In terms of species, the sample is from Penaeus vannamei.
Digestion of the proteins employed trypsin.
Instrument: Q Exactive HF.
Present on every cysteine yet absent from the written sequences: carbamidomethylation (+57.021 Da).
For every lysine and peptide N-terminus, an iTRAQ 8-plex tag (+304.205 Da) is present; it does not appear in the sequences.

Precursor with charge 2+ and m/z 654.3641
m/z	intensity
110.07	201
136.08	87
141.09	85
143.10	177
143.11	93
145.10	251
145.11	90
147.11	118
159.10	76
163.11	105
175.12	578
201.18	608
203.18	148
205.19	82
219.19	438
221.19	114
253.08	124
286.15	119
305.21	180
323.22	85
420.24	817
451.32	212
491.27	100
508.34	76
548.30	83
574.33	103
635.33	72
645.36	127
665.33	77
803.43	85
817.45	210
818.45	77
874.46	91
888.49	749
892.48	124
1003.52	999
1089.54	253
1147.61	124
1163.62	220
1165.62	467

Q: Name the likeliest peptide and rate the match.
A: DAGSVSALQR
Chance of being right: 0.99

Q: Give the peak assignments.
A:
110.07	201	?
136.08	87	?
141.09	85	?
143.10	177	?
143.11	93	?
145.10	251	?
145.11	90	?
147.11	118	?
159.10	76	?
163.11	105	?
175.12	578	y1
201.18	608	?
203.18	148	?
205.19	82	?
219.19	438	?
221.19	114	?
253.08	124	?
286.15	119	y2-17
305.21	180	?
323.22	85	?
420.24	817	b1
451.32	212	?
491.27	100	b2
508.34	76	?
548.30	83	b3
574.33	103	y5
635.33	72	b4
645.36	127	parent-18^2
665.33	77	?
803.43	85	b6-18
817.45	210	y8
818.45	77	?
874.46	91	b7-18
888.49	749	y9
892.48	124	b7
1003.52	999	?
1089.54	253	?
1147.61	124	?
1163.62	220	?
1165.62	467	?

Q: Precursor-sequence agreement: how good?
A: Taking 654.3647 as the calculated m/z, the error equals -0.9 ppm.